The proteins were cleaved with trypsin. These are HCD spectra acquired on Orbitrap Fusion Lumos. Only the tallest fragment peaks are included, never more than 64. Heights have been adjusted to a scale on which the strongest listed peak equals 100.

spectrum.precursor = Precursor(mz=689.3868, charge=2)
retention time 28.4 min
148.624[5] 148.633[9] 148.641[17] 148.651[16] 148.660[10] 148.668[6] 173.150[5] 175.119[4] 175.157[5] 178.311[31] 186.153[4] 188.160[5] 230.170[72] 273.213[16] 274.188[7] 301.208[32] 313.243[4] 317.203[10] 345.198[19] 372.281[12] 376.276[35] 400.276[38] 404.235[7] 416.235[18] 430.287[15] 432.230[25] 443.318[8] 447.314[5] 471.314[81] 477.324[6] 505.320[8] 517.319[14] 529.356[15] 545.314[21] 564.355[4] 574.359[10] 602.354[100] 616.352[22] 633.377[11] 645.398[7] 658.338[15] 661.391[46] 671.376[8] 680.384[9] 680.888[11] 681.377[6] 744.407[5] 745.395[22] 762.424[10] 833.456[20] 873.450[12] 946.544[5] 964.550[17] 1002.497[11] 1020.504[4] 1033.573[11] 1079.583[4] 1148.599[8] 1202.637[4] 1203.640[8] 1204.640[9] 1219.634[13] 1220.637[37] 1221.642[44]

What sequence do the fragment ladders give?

Precursor m/z = 689.3868, charge = 2+, neutral mass = 1376.759 Da.

We read the y series from the C-terminus, starting from water plus a proton (19.018):
y1 376.276: +357.258 = K(+229.16)
y2 505.320: +129.044 = E
y3 633.377: +128.057 = Q
y4 762.424: +129.047 = E
y5 833.456: +71.032 = A
y6 946.544: +113.088 = L/I
y7 1033.573: +87.029 = S
Remainder from the last y ion to MH+: 344.19 = D with the terminal +229.16

b ions in order from the N-terminus, measured from a proton (1.007):
b1 345.198: +344.191 = D with the terminal +229.16
b2 432.230: +87.032 = S
b3 545.314: +113.084 = L/I
b4 616.352: +71.038 = A
b5 745.395: +129.043 = E
b6 873.450: +128.055 = Q
b7 1002.497: +129.047 = E
MH+ less water exceeds the last b ion by 357.26, corresponding to K(+229.16)

The assignment is [TMT6plex]-DSIAEQEK[TMT6plex], and calculation gives its mass as 1376.755 Da. The mass differences alone cannot distinguish L from I.

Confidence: secure, 99%
Matched peaks: [(376.276, "y1 +K[TMT6plex]"), (505.320, "y2 +E"), (633.377, "y3 +Q"), (762.424, "y4 +E"), (833.456, "y5 +A"), (946.544, "y6 +I"), (1033.573, "y7 +S"), (345.198, "b1 +[TMT6plex]-D"), (432.230, "b2 +S"), (545.314, "b3 +I"), (616.352, "b4 +A"), (745.395, "b5 +E"), (873.450, "b6 +Q"), (1002.497, "b7 +E"), (744.407, "y4-H2O"), (317.203, "a1"), (404.235, "a2"), (517.319, "a3"), (680.384, "p-H2O(2+)"), (230.170, "tag ion"), (680.888, "p-H2O(2+) isotope")]